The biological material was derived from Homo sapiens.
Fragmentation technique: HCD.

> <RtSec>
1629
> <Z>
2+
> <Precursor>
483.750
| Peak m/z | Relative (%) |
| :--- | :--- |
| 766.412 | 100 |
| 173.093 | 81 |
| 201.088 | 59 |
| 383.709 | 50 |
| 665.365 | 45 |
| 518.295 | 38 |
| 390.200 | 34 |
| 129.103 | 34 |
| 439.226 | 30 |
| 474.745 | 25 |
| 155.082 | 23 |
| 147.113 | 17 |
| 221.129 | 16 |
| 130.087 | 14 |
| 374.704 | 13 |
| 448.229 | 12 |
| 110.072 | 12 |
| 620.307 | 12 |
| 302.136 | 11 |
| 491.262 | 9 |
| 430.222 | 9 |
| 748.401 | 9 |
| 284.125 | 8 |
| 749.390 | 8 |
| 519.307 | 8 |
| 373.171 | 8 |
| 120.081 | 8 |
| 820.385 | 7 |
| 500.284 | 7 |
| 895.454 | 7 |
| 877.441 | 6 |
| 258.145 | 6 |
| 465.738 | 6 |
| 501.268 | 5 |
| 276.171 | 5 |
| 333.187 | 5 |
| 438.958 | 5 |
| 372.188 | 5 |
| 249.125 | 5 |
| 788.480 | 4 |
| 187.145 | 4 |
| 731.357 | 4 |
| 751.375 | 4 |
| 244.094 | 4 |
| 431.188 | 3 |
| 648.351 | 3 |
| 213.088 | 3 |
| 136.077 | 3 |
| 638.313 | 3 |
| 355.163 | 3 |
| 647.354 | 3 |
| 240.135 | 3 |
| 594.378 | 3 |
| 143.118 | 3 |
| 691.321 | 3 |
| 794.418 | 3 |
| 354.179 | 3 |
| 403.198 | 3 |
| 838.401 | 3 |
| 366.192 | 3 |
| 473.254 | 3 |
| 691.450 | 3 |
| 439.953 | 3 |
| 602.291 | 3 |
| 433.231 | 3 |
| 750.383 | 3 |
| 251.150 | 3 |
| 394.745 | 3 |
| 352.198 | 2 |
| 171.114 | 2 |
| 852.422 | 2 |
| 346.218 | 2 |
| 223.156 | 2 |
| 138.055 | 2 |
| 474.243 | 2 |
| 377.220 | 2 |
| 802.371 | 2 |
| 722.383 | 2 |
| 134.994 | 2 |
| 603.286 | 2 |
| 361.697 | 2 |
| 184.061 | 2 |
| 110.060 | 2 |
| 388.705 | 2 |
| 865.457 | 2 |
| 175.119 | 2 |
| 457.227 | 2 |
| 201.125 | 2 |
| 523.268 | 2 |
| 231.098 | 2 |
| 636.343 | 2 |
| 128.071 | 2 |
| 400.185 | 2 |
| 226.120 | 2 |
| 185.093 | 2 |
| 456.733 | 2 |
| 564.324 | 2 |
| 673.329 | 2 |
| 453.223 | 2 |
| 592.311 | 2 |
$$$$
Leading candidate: AETFKNEK [almost certain, 99%]
Modifications: none; Matched intensity: 77%; Protein's organism: Homo sapiens; Measured neutral mass: 965.485 Da; Stretches of unproven order: N6-E7
Peak identities: y1 = 147.113 | y3 = 390.200 | y4 = 518.295 | y5 = 665.365 | y5^2 = 333.187 | y6 = 766.412 | y6^2 = 383.709 | y7 = 895.454 | y7^2 = 448.229 | b2 = 201.088 | b3 = 302.136 | b7 = 820.385 | y1-H2O = 129.103 | y1-NH3 = 130.087 | y2-H2O = 258.145 | y3-H2O = 372.188 | y3-NH3 = 373.171 | y4-H2O = 500.284 | y4-NH3 = 501.268 | y5-H2O = 647.354 | y6-H2O = 748.401 | y6-NH3 = 749.390 | y6-H2O^2 = 374.704 | y7-H2O = 877.441 | y7-H2O^2 = 439.226 | b3-H2O = 284.125 | b6-H2O = 673.329 | b7-H2O = 802.371 | a2 = 173.093 | precursor-H2O^2 = 474.745 | internal ET-H2O = 213.088 | internal TF-CO = 221.129 | internal ET = 231.098 | internal NE = 244.094 | internal TF = 249.125 | internal FK = 276.171 | internal TFK = 377.220 | internal TFKN = 491.262 | imm F = 120.081